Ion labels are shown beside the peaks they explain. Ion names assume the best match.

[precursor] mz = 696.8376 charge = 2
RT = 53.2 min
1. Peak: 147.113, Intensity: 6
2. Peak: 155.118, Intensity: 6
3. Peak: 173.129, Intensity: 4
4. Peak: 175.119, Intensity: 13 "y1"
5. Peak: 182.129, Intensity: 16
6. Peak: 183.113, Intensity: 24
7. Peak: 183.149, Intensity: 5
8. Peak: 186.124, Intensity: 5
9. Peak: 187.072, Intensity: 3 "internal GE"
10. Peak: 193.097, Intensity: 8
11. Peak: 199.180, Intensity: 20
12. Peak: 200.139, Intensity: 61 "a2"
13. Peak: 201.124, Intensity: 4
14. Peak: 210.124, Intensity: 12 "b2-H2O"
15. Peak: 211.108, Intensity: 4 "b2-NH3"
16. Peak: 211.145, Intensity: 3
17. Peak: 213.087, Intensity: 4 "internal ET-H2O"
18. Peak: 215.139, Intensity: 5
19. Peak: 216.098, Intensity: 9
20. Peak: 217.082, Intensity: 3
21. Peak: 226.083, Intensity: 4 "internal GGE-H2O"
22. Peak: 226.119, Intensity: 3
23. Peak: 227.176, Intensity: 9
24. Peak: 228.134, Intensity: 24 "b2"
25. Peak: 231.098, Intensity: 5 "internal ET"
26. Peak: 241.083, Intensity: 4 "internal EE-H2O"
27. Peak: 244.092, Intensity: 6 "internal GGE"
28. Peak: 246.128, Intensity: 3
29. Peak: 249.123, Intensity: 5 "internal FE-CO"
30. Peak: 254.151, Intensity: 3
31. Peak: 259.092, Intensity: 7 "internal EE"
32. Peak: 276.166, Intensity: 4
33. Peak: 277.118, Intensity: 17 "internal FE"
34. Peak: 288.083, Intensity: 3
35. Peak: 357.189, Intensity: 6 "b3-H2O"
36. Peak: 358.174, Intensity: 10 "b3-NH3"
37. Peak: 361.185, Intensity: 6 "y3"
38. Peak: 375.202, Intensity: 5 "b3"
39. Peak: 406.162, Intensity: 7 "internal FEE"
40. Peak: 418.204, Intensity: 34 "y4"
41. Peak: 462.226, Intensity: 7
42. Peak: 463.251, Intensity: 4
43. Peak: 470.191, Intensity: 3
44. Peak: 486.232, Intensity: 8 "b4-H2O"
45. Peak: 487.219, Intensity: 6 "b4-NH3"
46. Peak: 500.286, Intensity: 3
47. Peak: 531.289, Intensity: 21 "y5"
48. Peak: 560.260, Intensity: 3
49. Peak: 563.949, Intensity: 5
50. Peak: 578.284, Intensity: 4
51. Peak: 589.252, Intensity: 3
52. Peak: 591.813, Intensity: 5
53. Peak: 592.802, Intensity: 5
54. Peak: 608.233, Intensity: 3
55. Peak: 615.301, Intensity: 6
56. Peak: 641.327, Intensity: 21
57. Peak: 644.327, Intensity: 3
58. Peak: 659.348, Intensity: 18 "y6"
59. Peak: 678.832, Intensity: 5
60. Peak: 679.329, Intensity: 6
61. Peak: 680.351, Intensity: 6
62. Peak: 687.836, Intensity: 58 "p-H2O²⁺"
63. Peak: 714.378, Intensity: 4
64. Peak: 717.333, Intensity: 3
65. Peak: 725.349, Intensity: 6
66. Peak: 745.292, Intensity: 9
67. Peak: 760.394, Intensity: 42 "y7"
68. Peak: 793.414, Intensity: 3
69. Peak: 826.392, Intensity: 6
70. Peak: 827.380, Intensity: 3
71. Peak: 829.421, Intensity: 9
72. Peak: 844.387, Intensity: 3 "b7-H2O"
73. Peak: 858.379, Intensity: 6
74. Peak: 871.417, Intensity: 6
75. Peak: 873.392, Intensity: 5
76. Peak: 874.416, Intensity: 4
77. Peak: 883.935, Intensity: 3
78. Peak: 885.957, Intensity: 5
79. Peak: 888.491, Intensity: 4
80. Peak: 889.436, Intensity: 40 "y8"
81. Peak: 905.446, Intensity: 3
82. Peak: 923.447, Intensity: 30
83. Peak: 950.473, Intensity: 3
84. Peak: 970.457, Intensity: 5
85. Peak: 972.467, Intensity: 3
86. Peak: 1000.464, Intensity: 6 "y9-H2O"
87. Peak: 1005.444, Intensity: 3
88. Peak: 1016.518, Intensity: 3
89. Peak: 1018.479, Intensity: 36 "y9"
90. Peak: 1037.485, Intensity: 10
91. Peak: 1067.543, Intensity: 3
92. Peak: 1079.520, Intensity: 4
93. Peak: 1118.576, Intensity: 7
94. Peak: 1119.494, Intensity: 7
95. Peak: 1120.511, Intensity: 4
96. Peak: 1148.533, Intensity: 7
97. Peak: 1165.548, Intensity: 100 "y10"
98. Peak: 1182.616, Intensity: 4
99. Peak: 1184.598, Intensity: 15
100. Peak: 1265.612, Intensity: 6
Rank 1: QVFEETQIGGER, good, 90%
Molecular formula: C59H93N17O22; Precursor mass error: -5.4 ppm; Species: Homo sapiens; Order taken from the database: Q1-V2, G10-E11

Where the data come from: Sampled organism(s): Homo sapiens. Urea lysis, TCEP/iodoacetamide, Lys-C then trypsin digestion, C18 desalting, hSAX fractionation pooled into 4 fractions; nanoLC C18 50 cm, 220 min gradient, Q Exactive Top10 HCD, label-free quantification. These are HCD spectra.